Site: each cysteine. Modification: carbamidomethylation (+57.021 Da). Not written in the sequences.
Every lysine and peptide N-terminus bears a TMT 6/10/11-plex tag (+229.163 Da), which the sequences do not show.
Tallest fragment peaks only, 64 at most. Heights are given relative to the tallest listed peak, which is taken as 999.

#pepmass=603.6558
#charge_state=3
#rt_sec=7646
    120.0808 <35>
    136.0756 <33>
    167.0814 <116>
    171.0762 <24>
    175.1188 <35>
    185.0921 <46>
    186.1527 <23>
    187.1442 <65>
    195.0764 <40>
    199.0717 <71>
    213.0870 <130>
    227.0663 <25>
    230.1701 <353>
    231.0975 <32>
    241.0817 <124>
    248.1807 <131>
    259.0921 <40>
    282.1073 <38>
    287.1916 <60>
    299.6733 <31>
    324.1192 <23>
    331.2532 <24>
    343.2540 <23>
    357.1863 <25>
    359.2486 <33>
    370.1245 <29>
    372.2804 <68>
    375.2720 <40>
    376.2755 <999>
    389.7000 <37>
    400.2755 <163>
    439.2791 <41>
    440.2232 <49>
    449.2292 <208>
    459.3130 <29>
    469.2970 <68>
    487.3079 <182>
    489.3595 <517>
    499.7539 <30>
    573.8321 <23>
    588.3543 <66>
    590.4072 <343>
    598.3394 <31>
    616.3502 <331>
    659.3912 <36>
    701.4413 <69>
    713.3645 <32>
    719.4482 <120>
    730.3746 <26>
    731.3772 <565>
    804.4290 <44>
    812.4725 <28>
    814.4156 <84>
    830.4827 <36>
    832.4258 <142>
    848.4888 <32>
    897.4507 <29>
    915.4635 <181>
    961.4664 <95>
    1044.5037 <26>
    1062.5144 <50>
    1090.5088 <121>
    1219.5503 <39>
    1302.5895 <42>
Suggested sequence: GLSEDTT[Formyl]EETLK
Posterior probability: 90%
Chemical formula: C71[13C]8H131N15[15N]2O30 | Monoisotopic mass: 1807.9457 Da | Precursor mass error: -0.1 ppm | Bonds covered: 11 of 11 | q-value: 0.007 | Protein: Nucleolin (NCL, P19338) | Protein's organism: Homo sapiens | Residues the ladder does not order: none
Peak assignments: 376.2755 y1 | 489.3595 y2 | 590.4072 y3 | 719.4482 y4 | 848.4888 y5 | 287.1916 b1 | 400.2755 b2 | 487.3079 b3 | 616.3502 b4 | 731.3772 b5 | 832.4258 b6 | 961.4664 b7 | 1090.5088 b8 | 1219.5503 b9 | 359.2486 y1-NH3 | 701.4413 y4-H2O | 830.4827 y5-H2O | 469.2970 b3-H2O | 598.3394 b4-H2O | 713.3645 b5-H2O | 814.4156 b6-H2O | 1302.5895 b10-H2O | 372.2804 a2 | 459.3130 a3 | 588.3543 a4 | 804.4290 a6 | 1062.5144 a8 | 213.0870 internal TT[Formyl]-H2O | 231.0975 internal TT[Formyl] | 241.0817 internal T[Formyl]E-H2O | 259.0921 internal T[Formyl]E | 230.1701 cleaved tag

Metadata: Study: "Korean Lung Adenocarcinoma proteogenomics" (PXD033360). Organism(s): Homo sapiens. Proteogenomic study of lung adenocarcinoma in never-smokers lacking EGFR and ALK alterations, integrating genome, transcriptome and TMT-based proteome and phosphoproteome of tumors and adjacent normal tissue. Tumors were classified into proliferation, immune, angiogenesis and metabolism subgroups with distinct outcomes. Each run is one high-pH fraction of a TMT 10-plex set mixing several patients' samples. Sample conditions: material: lung tissue; clinical group: never-smoker lung adenocarcinoma without EGFR or ALK alteration; extract: tryptic peptides, high-pH reversed-phase fraction, global proteome; fraction: 10. The enzyme used for digestion was trypsin. Recorded with HCD fragmentation (instrument: Q Exactive).